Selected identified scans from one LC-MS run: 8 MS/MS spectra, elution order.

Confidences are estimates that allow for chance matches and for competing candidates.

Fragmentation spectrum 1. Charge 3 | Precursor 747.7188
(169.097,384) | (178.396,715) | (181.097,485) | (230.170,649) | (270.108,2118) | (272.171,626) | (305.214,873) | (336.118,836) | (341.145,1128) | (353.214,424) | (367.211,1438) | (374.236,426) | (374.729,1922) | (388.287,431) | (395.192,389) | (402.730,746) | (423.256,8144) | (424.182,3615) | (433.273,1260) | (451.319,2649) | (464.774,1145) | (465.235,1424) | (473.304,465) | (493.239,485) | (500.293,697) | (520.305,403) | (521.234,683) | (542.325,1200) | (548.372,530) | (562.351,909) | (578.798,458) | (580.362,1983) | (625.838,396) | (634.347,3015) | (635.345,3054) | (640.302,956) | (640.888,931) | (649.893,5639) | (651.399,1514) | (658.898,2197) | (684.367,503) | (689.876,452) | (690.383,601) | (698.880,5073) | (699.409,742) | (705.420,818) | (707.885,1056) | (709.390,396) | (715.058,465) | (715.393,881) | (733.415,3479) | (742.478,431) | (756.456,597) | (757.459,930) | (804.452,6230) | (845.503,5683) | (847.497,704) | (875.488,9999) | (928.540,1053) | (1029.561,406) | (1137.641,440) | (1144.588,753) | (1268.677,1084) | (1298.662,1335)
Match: [+304.2071]-QSNVAAPGDAT[+79.9663]PPAEK[+304.2071] (0.99)
Observed mass: 2240.135 Da
Annotated peaks:
ion	m/z
internal AP	169.097
internal PGD	270.108
whole tag	305.214
internal APGD	341.145
y4^2	374.729
internal PPAE	395.192
y5^2	423.256
b1	433.273
y1	451.319
y6-98^2	464.774
y7-98^2	500.293
b2	520.305
y2-18	562.351
y2	580.362
b3	634.347
y3	651.399
a4	705.420
precursor-98^3	715.058
precursor-98^3+i	715.393
b4	733.415
b5	804.452
y5	845.503
a6	847.497
b6	875.488
y6-98	928.540
b8	1029.561
b9	1144.588
y10-98	1268.677
b11-98	1298.662

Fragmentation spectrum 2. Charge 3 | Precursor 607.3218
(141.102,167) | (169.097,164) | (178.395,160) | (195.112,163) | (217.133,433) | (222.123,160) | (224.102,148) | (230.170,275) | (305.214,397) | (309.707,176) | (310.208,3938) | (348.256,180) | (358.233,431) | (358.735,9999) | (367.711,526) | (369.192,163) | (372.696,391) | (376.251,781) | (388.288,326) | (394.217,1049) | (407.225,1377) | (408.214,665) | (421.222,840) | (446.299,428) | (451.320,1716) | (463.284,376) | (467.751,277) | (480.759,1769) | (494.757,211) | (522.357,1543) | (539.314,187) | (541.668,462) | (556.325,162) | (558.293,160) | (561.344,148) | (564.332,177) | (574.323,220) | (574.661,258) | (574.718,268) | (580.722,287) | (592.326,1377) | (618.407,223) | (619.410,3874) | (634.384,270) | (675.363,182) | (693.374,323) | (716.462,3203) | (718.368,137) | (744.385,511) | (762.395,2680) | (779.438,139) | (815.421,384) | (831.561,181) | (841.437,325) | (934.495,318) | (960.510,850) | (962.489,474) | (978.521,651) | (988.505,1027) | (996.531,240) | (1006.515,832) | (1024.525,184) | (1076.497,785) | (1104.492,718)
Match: [+304.2071]-ASETS[+79.9663]PFPPAK[+304.2071] (0.99)
Observed mass: 1818.944 Da
Annotated peaks:
ion	m/z
internal PA-28	141.102
internal PA	169.097
internal PP	195.112
whole tag	305.214
y3^2	310.208
a1	348.256
y4^2	358.735
b1	376.251
y1	451.320
b2	463.284
y2	522.357
a3	564.332
precursor-98^3	574.661
b3	592.326
y3	619.410
b4-18	675.363
b4	693.374
y4	716.462
b5-98	762.395
b7-98	1006.515
a7	1076.497
b7	1104.492

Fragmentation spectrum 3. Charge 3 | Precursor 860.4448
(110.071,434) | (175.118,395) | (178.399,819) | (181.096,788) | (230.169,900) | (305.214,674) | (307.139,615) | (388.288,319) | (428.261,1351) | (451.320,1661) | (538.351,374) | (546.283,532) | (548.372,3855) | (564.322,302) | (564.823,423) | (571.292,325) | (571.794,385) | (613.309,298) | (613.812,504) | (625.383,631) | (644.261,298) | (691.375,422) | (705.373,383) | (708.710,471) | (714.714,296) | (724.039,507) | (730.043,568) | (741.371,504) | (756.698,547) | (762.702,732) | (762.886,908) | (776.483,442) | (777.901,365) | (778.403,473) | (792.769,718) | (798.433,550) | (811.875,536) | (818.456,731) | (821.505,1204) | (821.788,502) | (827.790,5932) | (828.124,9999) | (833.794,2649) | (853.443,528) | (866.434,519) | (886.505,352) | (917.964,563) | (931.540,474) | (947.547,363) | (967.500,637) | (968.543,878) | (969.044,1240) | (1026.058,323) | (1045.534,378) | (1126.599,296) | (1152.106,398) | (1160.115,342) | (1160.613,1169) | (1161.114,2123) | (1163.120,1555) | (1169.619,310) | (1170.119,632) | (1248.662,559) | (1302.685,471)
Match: [+304.2071]-GS[+79.9663]DALRPPVPQGEDEVPK[+304.2071] (0.90)
Observed mass: 2578.313 Da
Annotated peaks:
ion	m/z
whole tag	305.214
y1	451.320
b3-98	546.283
y2	548.372
b3	644.261
y4	776.483
y12^2	798.433
precursor-98^3	827.790
precursor-98^3+i	828.124
b14-98^2	853.443
b6-98	886.505
b15-98^2	917.964
b16-98^2	967.500
y15^2	968.543
y15^2+i	969.044
y16^2	1026.058
y9	1302.685

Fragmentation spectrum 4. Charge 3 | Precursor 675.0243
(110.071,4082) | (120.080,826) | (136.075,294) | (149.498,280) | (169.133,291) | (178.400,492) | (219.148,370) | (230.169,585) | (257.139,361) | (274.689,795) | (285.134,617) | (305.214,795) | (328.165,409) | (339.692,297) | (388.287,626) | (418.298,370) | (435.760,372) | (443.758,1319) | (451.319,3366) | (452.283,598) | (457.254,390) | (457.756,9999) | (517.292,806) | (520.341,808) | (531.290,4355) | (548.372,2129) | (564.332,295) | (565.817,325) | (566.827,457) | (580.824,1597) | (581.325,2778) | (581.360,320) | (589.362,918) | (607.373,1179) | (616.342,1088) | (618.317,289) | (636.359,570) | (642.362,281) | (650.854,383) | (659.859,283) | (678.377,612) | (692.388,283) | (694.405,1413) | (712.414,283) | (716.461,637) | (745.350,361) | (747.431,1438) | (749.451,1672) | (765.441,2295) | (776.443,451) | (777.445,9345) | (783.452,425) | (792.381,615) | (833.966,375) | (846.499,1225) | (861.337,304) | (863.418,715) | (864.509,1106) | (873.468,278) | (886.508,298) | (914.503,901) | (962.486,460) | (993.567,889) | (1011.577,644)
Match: [+304.2071]-FEPVHFVASSS[+79.9663]K[+304.2071] (0.98)
Observed mass: 2022.051 Da
Annotated peaks:
ion	m/z
imm H	110.071
imm F	120.080
internal HF-28	257.139
internal HF	285.134
whole tag	305.214
y1	451.319
b1	452.283
b5^2	457.756
y2-98	520.341
b6^2	531.290
b7^2	580.824
b2	581.325
y3-98	607.373
b8^2	616.342
y2	618.317
precursor-98^3	642.362
b9-18^2	650.854
b9^2	659.859
b3	678.377
y4-98	694.405
a4	749.451
y5-98	765.441
b4	777.445
y4	792.381
y5	863.418
y6-98	864.509
a5	886.508
b5	914.503
y6	962.486
y7-98	1011.577

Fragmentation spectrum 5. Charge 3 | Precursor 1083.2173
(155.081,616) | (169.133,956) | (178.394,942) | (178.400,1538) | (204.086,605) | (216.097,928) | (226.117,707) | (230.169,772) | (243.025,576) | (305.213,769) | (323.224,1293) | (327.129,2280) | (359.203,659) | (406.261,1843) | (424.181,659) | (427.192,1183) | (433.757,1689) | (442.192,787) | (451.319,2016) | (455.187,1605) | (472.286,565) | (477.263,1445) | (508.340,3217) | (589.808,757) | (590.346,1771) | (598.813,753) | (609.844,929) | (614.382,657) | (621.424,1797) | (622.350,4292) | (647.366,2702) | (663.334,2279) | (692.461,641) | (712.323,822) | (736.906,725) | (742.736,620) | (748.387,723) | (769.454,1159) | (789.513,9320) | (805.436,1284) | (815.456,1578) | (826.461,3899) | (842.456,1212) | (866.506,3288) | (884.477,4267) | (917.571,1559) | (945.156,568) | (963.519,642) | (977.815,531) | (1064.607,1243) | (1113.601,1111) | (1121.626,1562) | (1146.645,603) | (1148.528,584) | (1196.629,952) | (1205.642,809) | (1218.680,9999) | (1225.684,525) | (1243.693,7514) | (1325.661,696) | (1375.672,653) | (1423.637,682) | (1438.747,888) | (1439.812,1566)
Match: [+304.2071]-GDLGPAS[+79.9663]PSQELGSQPVPGGDGAPALGK[+304.2071] (0.98)
Observed mass: 3246.630 Da
Annotated peaks:
ion	m/z
internal GP	155.081
internal SQ	216.097
internal QP	226.117
whole tag	305.213
internal PGGD	327.129
internal PSQE	442.192
y1	451.319
internal PGGDGA	455.187
b2	477.263
y2	508.340
b3	590.346
y3	621.424
y11^2	622.350
b4	647.366
y4	692.461
y5	789.513
b6	815.456
b7-98	884.477
y7	917.571
y10	1146.645
b9-18	1148.528
b10-98	1196.629
y11-18	1225.684
y11	1243.693
b11-98	1325.661
b11	1423.637
b12-98	1438.747
y13	1439.812

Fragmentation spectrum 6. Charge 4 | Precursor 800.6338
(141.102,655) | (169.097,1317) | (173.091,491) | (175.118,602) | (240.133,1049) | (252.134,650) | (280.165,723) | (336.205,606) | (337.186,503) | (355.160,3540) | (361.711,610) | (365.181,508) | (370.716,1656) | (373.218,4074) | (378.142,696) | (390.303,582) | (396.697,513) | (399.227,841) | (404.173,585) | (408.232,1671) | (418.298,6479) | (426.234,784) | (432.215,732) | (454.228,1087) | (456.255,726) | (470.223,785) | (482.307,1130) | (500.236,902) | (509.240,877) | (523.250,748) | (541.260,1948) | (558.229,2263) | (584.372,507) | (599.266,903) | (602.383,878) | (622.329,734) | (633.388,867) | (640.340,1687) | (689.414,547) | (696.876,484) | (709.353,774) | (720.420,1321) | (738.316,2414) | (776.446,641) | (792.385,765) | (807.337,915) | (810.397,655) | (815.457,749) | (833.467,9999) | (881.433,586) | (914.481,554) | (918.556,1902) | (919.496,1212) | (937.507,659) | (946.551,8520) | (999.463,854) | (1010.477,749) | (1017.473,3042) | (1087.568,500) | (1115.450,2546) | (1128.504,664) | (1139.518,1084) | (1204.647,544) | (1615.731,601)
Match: [+304.2071]-LPSSSGLPAADVSPATAEEPLS[+79.9663]PST[+79.9663]PTR (0.85); or something else (0.15)
Observed mass: 3198.506 Da
Annotated peaks:
ion	m/z
internal PA-28	141.102
internal PA	169.097
internal AT	173.091
y1	175.118
internal PAA	240.133
internal PAAD	355.160
y3	373.218
internal PLS[+79.9663]	378.142
a1	390.303
y7-98^2	404.173
b1	418.298
internal PAADV	454.228
y4-98	456.255
internal PATAE	470.223
y9-98^2	509.240
internal PAADVS	541.260
y9^2	558.229
b3-18	584.372
internal PATAEE	599.266
b3	602.383
y6-98	640.340
b4	689.414
y6	738.316
b5	776.446
y7-98	807.337
b6-18	815.457
b6	833.467
a7	918.556
b7	946.551
y9-98	1017.473
y9	1115.450
y15-98	1615.731

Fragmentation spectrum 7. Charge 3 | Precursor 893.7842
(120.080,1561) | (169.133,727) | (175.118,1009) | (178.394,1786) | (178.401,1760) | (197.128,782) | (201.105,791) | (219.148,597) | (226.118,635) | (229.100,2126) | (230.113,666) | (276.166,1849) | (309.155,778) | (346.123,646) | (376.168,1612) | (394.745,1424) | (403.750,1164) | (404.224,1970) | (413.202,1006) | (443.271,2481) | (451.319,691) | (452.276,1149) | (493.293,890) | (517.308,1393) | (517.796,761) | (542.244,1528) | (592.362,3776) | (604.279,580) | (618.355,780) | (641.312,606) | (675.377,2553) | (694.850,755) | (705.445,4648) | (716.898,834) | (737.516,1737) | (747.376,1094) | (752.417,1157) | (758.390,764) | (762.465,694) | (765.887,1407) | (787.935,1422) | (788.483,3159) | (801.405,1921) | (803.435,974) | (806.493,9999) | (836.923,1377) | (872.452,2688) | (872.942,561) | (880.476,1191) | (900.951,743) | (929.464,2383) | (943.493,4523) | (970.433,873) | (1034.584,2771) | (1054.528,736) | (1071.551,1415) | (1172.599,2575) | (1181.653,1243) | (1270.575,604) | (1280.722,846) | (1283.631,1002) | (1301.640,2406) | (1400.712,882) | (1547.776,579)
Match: [+304.2071]-STVLTPMFVETQAS[+79.9663]QGTLQTR (0.99)
Observed mass: 2678.331 Da
Annotated peaks:
ion	m/z
imm F	120.080
y1	175.118
internal PM-28	201.105
internal PM	229.100
internal TQ	230.113
y2	276.166
internal PMF	376.168
y3	404.224
b2	493.293
y4	517.308
b3	592.362
internal PMFVE	604.279
y5	618.355
y6	675.377
b4	705.445
b5-18	788.483
y7	803.435
b5	806.493
y8-98	872.452
y9-98	943.493
y8	970.433
b7	1034.584
y10-98	1071.551
y11-98	1172.599
b8	1181.653
y11	1270.575
b9	1280.722
y12-98	1301.640
y13-98	1400.712
y14-98	1547.776

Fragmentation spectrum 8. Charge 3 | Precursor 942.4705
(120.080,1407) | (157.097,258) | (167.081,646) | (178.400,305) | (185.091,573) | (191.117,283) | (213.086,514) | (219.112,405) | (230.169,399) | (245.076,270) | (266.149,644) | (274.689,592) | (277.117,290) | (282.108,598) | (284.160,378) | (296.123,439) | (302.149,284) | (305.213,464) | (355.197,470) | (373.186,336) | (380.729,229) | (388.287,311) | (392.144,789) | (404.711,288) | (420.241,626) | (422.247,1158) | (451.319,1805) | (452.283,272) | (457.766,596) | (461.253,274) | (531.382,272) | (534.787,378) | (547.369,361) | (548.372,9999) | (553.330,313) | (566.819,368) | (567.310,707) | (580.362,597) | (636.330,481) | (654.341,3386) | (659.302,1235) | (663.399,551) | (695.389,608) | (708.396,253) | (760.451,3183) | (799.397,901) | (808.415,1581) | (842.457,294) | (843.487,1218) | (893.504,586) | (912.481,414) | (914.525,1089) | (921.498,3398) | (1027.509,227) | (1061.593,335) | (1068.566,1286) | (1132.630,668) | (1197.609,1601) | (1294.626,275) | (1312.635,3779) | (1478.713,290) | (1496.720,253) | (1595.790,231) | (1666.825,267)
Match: [+304.2071]-DFSPGLFEDPSVAFAT[+79.9663]PDPK[+304.2071] (0.99)
Observed mass: 2824.390 Da
Annotated peaks:
ion	m/z
imm F	120.080
internal SP-28	157.097
internal SP-18	167.081
internal SP	185.091
internal AF-28	191.117
internal DP	213.086
internal AF	219.112
internal ED	245.076
internal PSV-18	266.149
y2^2	274.689
internal FE	277.117
internal PSV	284.160
whole tag	305.213
internal SPGL	355.197
y4^2	380.729
internal FED	392.144
b1	420.241
y5-98^2	422.247
y1	451.319
y6-98^2	457.766
y2	548.372
y8-98^2	566.819
b2	567.310
b3-18	636.330
b3	654.341
internal PGLFED	659.302
y3	663.399
y11-98^2	708.396
y4	760.451
b5	808.415
y5-98	843.487
a6	893.504
y6-98	914.525
b6	921.498
y7-98	1061.593
b7	1068.566
y8-98	1132.630
b8	1197.609
b9-18	1294.626
b9	1312.635
b11-18	1478.713
b11	1496.720
b12	1595.790
b13	1666.825

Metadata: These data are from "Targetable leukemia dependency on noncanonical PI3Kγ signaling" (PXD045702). Sample: Homo sapiens. The study examines the dependency of acute leukemia cells on noncanonical PI3Kγ signaling, including PAK1 as a substrate, and the effects of the PI3Kγ inhibitor eganelisib. These runs are two injections of one TMTpro-18plex multiplexed phosphopeptide-enriched sample, so the conditions are mixed within each run. Urea lysis, reduction/alkylation, LysC/trypsin digestion, TMTpro-18plex labelling, Fe-NTA phosphopeptide enrichment (mini-phos), StageTip desalting; nanoLC on Accucore C18 column, Orbitrap Fusion Lumos with FAIMSpro, high-resolution MS2. The sample: extract: phosphopeptide enrichment (Fe-NTA). The sample was digested using trypsin. Acquisition details: instrument Orbitrap Fusion Lumos, fragmentation HCD.